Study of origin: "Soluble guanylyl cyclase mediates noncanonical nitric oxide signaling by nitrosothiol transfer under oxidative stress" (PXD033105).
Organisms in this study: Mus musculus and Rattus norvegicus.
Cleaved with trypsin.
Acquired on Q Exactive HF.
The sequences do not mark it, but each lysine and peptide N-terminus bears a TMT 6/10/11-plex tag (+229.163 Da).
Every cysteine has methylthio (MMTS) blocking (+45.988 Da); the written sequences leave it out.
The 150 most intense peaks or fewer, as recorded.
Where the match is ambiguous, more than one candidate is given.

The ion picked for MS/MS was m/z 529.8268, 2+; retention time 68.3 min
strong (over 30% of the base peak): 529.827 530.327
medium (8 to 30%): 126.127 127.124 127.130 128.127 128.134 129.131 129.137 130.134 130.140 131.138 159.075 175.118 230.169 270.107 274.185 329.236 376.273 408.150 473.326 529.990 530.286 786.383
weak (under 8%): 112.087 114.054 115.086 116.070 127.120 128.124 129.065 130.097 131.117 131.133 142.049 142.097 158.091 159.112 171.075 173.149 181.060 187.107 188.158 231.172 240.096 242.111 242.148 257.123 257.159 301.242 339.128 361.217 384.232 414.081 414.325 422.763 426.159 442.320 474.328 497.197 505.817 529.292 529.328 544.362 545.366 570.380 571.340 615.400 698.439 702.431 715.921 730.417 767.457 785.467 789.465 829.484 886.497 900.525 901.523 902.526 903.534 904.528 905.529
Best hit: VIQQSVR (confidence 99%)
Modifications: only the fixed ones
Chemical formula: C43[13C]4H84N13[15N]O13
Calculated mass: 1057.6447 Da
Matched intensity: 67%
Bond coverage: 6 of 6
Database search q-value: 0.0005
Residues the ladder does not order: none
Peaks accounted for: y1 (175.118) | y2 (274.185) | y3 (361.217) | y6 (730.417) | b1 (329.236) | b2 (442.320) | b3 (570.380) | b4 (698.439) | b5 (785.467) | y1-NH3 (158.091) | y2-NH3 (257.159) | b5-H2O (767.457) | a1 (301.242) | a2 (414.325) | p(2+) (529.827) | imm(R-NH3) (112.087) | whole tag (230.169) | reporter (126.127) | reporter (127.120) | reporter (127.124) | reporter (127.130) | reporter (128.124) | reporter (128.127) | reporter (128.134) | reporter (129.131) | reporter (129.137) | reporter (130.134) | reporter (130.140) | reporter (131.133) | reporter (131.138) | whole tag+i (231.172) | p(2+)+i (530.327)